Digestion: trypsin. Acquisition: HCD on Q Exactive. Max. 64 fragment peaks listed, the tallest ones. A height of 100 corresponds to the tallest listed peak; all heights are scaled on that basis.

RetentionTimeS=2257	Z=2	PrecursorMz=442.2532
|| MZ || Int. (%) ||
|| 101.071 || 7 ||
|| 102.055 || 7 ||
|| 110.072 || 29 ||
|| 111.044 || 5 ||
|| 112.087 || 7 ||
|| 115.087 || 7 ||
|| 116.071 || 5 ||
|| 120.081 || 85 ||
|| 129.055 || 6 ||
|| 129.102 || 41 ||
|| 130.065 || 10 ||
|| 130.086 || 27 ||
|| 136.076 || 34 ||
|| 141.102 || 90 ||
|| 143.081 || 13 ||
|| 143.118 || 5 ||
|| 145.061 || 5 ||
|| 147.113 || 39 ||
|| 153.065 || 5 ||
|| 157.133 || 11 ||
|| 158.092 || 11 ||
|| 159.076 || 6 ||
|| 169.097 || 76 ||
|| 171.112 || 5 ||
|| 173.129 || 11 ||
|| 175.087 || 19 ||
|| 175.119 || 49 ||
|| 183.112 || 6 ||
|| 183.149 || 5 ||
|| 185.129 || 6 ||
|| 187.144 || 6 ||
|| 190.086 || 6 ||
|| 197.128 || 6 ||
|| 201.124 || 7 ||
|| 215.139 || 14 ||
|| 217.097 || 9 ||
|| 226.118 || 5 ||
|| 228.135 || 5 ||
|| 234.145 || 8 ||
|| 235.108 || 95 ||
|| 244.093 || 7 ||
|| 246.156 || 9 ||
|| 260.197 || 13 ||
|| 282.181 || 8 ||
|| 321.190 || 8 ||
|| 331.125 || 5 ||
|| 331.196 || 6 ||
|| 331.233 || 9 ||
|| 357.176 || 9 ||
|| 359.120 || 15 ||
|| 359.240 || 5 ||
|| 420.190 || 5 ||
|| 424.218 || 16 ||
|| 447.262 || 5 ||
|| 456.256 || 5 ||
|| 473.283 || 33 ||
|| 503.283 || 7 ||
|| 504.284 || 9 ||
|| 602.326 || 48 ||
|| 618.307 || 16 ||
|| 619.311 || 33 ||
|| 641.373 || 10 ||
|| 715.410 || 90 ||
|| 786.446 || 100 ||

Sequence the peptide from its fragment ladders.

The precursor's neutral mass is 882.492 Da, given m/z 442.2532 and charge 2+.

y series, read from the C-terminus, starting from water plus a proton (19.018):
y1 175.119: +156.101 = R
y2 246.156: +71.037 = A
y3 359.240: +113.084 = L/I
y4 473.283: +114.043 = N
y5 602.326: +129.043 = E
y6 715.410: +113.084 = L/I
y7 786.446: +71.036 = A
Beyond the last y ion, up to the whole peptide (MH+): 97.05 = P

b-ion series, N-terminus onward, starting at 1.007 (a proton):
b2 169.097: +168.090 = a gap (could be A + P, in either order)
b3 282.181: +113.084 = L/I

It matches PALENLAR, which is 882.492 Da by calculation. The steps do not tell L from I, so the letters chosen there are not shown by the ladders.

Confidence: confident, 99%
Assigned peaks: [(102.06, "Imm-E"), (112.09, "Imm-R-NH3"), (141.10, "a2+"), (157.13, "internal AL-CO"), (158.09, "y1-NH3+"), (169.10, "b2+"), (175.12, "y1+"), (185.13, "internal AL"), (228.14, "internal NL"), (244.09, "internal EN"), (246.16, "y2+"), (282.18, "b3+"), (357.18, "internal LEN"), (359.24, "y3+"), (456.26, "y4-NH3+"), (473.28, "y4+"), (602.33, "y5+"), (715.41, "y6+"), (786.45, "y7+")]